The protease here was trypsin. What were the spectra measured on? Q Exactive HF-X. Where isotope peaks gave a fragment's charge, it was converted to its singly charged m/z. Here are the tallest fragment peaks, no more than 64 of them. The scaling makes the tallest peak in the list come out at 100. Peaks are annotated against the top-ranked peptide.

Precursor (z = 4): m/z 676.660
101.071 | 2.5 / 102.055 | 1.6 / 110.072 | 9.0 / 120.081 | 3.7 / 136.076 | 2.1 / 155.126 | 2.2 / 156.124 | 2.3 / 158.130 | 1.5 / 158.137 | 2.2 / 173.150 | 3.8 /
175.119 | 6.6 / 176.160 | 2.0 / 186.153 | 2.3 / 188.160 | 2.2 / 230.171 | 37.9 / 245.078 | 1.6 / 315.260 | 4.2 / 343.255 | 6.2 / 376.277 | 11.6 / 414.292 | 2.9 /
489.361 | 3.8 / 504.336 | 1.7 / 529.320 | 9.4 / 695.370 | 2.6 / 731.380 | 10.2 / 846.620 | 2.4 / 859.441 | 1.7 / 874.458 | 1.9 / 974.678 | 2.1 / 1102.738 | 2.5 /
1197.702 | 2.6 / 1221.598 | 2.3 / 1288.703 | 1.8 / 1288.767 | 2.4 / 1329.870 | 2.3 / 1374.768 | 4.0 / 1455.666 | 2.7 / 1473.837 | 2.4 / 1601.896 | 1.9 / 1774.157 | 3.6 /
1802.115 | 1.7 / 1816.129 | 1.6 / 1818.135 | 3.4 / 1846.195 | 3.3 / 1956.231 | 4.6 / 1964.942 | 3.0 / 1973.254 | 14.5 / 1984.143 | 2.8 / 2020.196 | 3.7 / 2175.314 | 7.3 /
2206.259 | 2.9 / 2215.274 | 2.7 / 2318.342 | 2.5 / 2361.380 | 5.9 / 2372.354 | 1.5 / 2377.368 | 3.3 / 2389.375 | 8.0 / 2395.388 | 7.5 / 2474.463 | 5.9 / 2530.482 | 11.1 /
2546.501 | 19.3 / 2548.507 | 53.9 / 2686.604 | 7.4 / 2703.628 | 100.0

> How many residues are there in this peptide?
16 residues long.

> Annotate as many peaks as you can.
- 101.071: imm. Q
- 230.171: whole tag
- 315.260: a1+
- 343.255: b1+
- 376.277: y1+
- 414.292: b2+
- 489.361: y2+
- 529.320: b3+
- 731.380: b5+
- 846.620: y3+
- 859.441: b6+
- 974.678: y4+
- 1102.738: y5+
- 1329.870: y7+
- 1374.768: b9+
- 1473.837: b10+
- 1601.896: b11+
- 1774.157: y9+
- 1956.231: y11-NH3+
- 1973.254: y11+
- 2175.314: y13+
- 2215.274: b14+
- 2361.380: y15+
- 2703.628: precursor+

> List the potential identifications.
[TMT6plex]-LADSDQASK[TMT6plex]VQQQK[TMT6plex]LK[TMT6plex]
Confidence: 99%

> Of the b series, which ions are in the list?
b1, b2, b3, b5, b6, b9, b10, b11 and b14.

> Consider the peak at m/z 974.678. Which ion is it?
The peak at m/z 974.678 comes from y4+, that is, the last 4 residues (QKLK), charge 1+.